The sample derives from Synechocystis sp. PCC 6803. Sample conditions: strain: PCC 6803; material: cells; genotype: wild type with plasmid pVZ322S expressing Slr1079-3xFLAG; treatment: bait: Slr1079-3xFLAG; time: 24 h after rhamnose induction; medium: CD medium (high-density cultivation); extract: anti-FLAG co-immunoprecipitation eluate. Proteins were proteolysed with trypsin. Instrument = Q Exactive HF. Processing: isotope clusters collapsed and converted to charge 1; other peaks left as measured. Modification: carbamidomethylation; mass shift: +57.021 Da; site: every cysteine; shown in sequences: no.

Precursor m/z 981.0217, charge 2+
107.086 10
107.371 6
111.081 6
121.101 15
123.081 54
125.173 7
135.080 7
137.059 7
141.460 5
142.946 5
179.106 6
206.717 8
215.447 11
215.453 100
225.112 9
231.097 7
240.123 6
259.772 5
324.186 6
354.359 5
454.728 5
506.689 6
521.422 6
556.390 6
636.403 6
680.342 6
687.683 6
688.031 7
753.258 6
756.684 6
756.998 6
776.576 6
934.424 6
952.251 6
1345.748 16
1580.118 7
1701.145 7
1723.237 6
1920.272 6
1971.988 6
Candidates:
  TELSGQPPKFGGSTGGLLSK (60%)
Fragment matches:
1345.748	y14
231.097	b2 +TE